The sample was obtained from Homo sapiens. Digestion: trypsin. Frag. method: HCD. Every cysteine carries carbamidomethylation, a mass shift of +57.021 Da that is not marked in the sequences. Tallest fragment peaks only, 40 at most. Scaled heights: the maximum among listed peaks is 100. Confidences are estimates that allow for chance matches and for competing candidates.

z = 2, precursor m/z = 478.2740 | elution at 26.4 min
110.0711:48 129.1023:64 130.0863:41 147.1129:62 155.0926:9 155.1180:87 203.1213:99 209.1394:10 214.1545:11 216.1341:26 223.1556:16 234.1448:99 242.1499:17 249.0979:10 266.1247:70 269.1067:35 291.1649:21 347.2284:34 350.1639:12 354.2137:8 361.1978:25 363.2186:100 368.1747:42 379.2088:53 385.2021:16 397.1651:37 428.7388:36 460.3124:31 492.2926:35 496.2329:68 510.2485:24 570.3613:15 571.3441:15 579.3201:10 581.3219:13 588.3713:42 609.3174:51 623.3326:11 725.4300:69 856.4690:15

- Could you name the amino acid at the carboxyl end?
  Lysine [K].

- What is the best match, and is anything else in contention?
  1. VMHQIISK - 0.99

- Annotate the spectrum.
  * 147.1129 = y_1
* 234.1448 = y_2
* 347.2284 = y_3
* 460.3124 = y_4
* 588.3713 = y_5
* 725.4300 = y_6
* 363.2186 = y_6++
* 856.4690 = y_7
* 428.7388 = y_7++
* 368.1747 = b_3
* 496.2329 = b_4
* 609.3174 = b_5
* 129.1023 = y_1-H2O
* 130.0863 = y_1-NH3
* 216.1341 = y_2-H2O
* 570.3613 = y_5-H2O
* 571.3441 = y_5-NH3
* 354.2137 = y_6-H2O++
* 350.1639 = b_3-H2O
* 203.1213 = a_2
* 581.3219 = a_5
* 214.1545 = internal QI-CO
* 242.1499 = internal QI
* 266.1247 = internal HQ
* 269.1067 = internal MH
* 379.2088 = internal HQI
* 397.1651 = internal MHQ
* 492.2926 = internal HQII
* 510.2485 = internal MHQI
* 110.0711 = immonium H

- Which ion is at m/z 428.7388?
  For m/z 428.7388, the assignment is y_7++: the last 7 residues (MHQIISK), charge 2+.

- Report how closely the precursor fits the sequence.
  m/z (calc) = 478.2733; error = +1.4 ppm.

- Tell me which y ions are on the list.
  y1, y2, y3, y4, y5, y6 and y7.

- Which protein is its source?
  Rho GTPase-activating protein 45 (ARHGAP45, Q92619), residues 160 to 167.